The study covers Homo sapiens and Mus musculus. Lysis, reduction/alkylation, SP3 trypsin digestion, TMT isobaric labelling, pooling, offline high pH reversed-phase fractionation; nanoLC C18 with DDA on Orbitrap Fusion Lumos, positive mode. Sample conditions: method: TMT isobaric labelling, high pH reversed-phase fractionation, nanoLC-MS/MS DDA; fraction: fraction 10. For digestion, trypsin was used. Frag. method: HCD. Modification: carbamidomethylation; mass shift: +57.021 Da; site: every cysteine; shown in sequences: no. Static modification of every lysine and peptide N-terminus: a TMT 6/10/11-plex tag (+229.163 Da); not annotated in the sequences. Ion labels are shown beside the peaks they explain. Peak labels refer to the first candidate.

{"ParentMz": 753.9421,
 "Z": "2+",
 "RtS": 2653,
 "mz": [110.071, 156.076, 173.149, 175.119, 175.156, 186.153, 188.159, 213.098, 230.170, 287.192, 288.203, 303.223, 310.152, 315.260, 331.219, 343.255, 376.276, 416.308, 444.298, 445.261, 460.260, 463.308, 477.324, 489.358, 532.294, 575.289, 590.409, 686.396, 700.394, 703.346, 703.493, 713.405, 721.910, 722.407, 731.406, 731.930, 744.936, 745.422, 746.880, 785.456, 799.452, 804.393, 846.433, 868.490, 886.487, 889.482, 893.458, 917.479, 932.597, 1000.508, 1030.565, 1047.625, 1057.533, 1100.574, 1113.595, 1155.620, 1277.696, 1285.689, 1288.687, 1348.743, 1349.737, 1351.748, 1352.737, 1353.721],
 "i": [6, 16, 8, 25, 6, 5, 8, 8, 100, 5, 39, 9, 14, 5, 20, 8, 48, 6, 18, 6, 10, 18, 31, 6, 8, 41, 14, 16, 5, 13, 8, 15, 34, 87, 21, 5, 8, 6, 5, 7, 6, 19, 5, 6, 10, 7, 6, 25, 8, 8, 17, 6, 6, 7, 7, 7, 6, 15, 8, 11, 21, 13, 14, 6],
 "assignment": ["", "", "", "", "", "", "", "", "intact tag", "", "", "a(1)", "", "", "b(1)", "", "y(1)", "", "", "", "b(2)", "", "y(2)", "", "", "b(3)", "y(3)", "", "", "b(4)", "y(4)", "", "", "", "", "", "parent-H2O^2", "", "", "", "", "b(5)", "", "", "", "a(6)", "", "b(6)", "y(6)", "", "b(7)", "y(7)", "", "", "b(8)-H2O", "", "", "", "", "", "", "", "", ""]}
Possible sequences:
  TEDQTLITK, confident, 99%
Modifications: only the fixed ones
Elemental formula: C60[13C]8H117N13[15N]2O22
Mass error: -0.7 ppm
Cleavages seen: 8 of 8
Precursor neutral mass: 1505.870 Da